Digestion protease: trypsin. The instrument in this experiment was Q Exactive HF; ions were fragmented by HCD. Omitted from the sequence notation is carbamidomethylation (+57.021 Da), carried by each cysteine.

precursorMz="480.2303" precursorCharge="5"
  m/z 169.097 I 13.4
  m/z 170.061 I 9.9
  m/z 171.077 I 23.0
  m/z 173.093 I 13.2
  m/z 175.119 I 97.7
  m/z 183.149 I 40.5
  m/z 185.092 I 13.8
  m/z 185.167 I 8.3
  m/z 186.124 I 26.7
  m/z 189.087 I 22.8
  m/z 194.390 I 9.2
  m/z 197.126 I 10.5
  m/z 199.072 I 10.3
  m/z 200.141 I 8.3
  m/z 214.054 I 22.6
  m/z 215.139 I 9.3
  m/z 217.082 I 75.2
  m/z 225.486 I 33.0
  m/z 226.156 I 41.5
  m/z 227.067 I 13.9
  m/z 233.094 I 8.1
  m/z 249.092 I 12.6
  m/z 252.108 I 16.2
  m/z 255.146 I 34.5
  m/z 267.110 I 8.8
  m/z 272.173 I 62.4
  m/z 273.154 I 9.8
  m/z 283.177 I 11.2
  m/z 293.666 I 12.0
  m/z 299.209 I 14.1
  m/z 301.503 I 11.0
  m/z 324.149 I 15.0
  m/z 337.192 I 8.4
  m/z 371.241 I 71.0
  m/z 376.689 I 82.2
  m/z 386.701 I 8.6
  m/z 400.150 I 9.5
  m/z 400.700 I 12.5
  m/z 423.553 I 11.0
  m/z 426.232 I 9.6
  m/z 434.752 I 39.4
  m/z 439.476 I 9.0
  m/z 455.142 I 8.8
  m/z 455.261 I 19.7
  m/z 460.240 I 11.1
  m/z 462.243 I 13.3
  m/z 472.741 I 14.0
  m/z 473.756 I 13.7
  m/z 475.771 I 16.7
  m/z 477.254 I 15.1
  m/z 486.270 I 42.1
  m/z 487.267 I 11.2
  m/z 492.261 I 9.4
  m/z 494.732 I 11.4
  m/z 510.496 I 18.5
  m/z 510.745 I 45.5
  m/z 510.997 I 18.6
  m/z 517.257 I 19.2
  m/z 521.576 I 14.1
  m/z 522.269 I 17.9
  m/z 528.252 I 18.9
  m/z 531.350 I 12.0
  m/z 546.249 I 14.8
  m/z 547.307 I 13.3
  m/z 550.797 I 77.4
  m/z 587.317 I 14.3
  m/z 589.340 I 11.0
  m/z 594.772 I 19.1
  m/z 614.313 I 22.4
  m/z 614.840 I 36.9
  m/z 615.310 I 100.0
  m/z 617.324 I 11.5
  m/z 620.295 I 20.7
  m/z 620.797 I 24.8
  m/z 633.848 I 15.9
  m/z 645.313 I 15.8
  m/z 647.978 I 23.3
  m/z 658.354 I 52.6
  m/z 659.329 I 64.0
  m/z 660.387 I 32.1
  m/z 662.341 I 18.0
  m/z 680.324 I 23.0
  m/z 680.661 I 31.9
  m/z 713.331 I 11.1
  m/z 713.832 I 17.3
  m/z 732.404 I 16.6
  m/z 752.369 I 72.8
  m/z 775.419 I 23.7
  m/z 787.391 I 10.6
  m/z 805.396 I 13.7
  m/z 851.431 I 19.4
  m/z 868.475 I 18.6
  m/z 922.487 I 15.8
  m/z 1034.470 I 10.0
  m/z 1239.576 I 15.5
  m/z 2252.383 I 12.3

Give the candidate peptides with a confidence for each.
ATDAPGKGHHWGMEAVHEDVPR, probability 99%

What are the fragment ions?
| m/z | ion |
|---|---|
| 175.119 | y1 |
| 272.173 | y2 |
| 371.241 | y3 |
| 186.124 | y3++ |
| 486.270 | y4 |
| 615.310 | y5 |
| 752.369 | y6 |
| 376.689 | y6++ |
| 851.431 | y7 |
| 922.487 | y8 |
| 1239.576 | y11 |
| 620.295 | y11++ |
| 713.331 | y12++ |
| 521.576 | y13+++ |
| 647.978 | y17+++ |
| 680.324 | y18+++ |
| 173.093 | b2 |
| 255.146 | y2-NH3 |
| 517.257 | y9-H2O++ |
| 283.177 | int(PGK) |
| 460.240 | int(KGHH) |
| 614.313 | int(PGKGHH) |
| 620.797 | y11++ iso1 |
| 680.661 | y18+++ iso1 |
| 713.832 | y12++ iso1 |